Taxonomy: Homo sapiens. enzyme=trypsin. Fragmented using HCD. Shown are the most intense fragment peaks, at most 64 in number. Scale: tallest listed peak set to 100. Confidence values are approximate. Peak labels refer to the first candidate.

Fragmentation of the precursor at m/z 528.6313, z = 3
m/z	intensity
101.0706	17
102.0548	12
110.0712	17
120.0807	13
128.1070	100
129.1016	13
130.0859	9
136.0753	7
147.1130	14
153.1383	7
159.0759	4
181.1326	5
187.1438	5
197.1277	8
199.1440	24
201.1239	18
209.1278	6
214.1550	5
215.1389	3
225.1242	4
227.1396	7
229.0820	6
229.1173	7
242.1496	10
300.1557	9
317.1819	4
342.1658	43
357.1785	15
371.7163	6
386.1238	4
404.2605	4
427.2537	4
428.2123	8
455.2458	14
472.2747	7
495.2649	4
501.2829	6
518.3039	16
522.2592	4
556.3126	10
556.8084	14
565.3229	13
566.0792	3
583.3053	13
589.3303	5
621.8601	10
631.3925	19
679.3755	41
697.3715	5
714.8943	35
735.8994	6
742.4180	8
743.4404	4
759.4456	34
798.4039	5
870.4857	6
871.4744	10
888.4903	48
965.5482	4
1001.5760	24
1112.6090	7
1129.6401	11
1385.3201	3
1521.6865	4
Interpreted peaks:
m/z 147.11: y1 +K
m/z 404.26: y3 +RT
m/z 518.30: y4 +N
m/z 631.39: y5 +L
m/z 759.45: y6 +Q
m/z 888.49: y7 +E
m/z 1001.58: y8 +I
m/z 501.28: y8²⁺
m/z 1129.64: y9 +Q
m/z 565.32: y9²⁺
m/z 621.86: y10²⁺ +I
m/z 679.38: y11²⁺ +D
m/z 714.89: y12²⁺ +A
m/z 227.14: b2 +[Acetyl]-LA
m/z 342.17: b3 +D
m/z 455.25: b4 +I
m/z 583.31: b5 +Q
m/z 129.10: y1-H2O
m/z 130.09: y1-NH3
m/z 742.42: y6-NH3
m/z 371.72: y6-NH3²⁺
m/z 870.49: y7-H2O
m/z 871.47: y7-NH3
m/z 1112.61: y9-NH3
m/z 556.31: y9-H2O²⁺
m/z 556.81: y9-NH3²⁺
m/z 209.13: b2-H2O
m/z 128.11: a1
m/z 199.14: a2
m/z 427.25: a4
m/z 201.12: int(DI-CO)
m/z 214.16: int(IQ-CO)
m/z 229.12: int(DI)
m/z 242.15: int(IQ)
m/z 300.16: int(ADI)
m/z 357.18: int(DIQ)
m/z 428.21: int(ADIQ)
m/z 101.07: imm. Q
m/z 102.05: imm. E
Candidate: [Acetyl]-LADIQIEQLNRTK - 99%
Mods: acetylation on the N-terminus
Calculated mass: 1582.8679 Da
Backbone bonds with an ion: 11 of 12
Protein: Prefoldin subunit 1 (PFDN1, O60925)
Precursor neutral mass: 1582.872 Da
Residues the ladder does not order: R11-T12